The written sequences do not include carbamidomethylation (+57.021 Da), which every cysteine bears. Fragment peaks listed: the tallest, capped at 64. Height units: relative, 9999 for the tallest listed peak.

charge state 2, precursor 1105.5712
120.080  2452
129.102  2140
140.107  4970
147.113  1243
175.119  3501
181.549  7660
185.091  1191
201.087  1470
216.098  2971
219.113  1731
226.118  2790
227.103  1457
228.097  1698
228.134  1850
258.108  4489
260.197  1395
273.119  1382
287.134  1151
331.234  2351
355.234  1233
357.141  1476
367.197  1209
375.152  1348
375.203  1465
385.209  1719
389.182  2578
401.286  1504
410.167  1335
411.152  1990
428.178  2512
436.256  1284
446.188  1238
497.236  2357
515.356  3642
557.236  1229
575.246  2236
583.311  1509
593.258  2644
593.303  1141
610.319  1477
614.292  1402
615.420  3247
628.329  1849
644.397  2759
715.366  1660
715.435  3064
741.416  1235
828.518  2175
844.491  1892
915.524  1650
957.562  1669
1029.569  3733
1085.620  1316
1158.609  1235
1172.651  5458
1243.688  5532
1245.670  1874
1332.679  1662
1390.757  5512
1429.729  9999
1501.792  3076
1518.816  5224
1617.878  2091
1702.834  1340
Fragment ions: 147.113 is y1; 260.197 is y2; 331.234 is y3; 515.356 is y4; 644.397 is y5; 715.435 is y6; 828.518 is y7; 957.562 is y8; 1085.620 is y9; 1172.651 is y10; 1243.688 is y11; 1390.757 is y12; 1518.816 is y13; 1617.878 is y14; 375.152 is b4; 446.188 is b5; 593.258 is b6; 129.102 is y1-18; 1501.792 is y13-17; 228.097 is b3-18; 357.141 is b4-18; 428.178 is b5-18; 575.246 is b6-18; 258.108 is int(GEA); 287.134 is int(ASQ); 367.197 is int(AEK[+56.0262]-18); 375.203 is int(FVQ); 385.209 is int(AEK[+56.0262]); 120.080 is immonium F
Ranked matches:
#1 STGEAFVQFASQEIAEK[+56.0262]ALK (90%)
Calculated monoisotopic mass: 2209.1267 Da
Precursor error: +0.5 ppm
Intensity explained: 48%
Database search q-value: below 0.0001
Neutral mass: 2209.128 Da

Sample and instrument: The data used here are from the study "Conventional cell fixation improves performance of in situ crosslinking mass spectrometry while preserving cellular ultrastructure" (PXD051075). Species in the dataset: Escherichia coli and Homo sapiens. Digest: trypsin. These are HCD spectra acquired on Orbitrap Eclipse.